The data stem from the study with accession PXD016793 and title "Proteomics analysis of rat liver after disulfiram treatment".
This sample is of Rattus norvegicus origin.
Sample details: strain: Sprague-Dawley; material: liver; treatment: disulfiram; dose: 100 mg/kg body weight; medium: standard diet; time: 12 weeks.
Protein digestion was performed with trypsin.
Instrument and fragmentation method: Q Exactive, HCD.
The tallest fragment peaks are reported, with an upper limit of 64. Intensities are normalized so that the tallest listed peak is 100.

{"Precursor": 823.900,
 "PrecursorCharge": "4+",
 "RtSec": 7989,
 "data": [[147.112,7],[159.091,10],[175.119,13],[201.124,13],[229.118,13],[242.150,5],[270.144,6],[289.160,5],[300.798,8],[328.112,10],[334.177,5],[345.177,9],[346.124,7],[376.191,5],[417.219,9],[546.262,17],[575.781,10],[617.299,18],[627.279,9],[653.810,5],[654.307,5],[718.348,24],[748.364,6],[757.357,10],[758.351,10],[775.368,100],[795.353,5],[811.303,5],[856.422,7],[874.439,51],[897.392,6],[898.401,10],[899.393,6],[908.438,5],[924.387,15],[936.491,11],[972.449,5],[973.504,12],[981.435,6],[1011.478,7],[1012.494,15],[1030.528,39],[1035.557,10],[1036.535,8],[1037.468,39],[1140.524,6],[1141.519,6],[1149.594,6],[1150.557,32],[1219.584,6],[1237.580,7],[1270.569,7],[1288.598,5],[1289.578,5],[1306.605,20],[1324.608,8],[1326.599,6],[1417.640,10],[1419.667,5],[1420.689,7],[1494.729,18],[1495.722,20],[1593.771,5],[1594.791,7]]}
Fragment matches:
- 175.119: y1
- 936.491: b8
- 159.091: Imm-W
- 1035.557: b9
- 627.279: b5
- 1594.791: b14
- 1219.584: y22-H2O^2
- 289.160: y2
- 376.191: y3
- 972.449: y18^2
Peptide call: LNDHFPLVVWQTGSGTQTNMNVNEVISNR and a sodium ion in place of a proton (+21.982 Da), position not fixed by the fragments - tentative